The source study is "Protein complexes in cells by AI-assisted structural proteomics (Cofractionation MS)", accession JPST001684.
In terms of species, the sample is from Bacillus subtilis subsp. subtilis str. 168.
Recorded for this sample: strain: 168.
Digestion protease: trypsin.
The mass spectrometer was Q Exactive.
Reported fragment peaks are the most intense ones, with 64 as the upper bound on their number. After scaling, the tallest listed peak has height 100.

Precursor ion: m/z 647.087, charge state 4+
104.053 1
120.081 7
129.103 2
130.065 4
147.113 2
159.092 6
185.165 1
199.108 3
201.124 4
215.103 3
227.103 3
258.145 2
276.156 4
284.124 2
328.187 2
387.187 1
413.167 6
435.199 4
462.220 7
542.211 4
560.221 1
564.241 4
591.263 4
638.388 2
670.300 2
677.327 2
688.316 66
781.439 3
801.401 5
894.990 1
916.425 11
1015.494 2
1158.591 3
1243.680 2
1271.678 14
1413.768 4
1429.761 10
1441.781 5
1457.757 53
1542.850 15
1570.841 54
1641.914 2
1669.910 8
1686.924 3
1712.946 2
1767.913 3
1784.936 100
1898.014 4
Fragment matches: y1-18 = 129.103, y1 = 147.113, immonium W = 159.092, int PE-28 = 199.108, int VD = 215.103, int PE = 227.103, y2-18 = 258.145, y2 = 276.156, int PEG = 284.124, int LVD = 328.187, y3-18 = 387.187, int PEGE = 413.167, b3 = 435.199, y4 = 462.220, int PEGEE = 542.211, b4 = 564.241, y5 = 591.263, y6-18 = 670.300, b5 = 677.327, y6 = 688.316, int PVRELW = 781.439, y7 = 801.401, y8 = 916.425, y9 = 1015.494, b9 = 1158.591, a10 = 1243.680, b10 = 1271.678, a11 = 1429.761, b11 = 1457.757, a12 = 1542.850, b12 = 1570.841, a13 = 1641.914, b13 = 1669.910, b14-17 = 1767.913, b14 = 1784.936, b15 = 1898.014
Proposed peptides:
  RYDELPVRELWLVDIPEGEEK [0.99]
PTMs: none | Cleavages seen: 14 of 20 | From protein: Probable 6-phospho-beta-glucosidase (licH, P46320) | Residues: 27-47 | Species: Bacillus subtilis | Observed mass: 2584.319 Da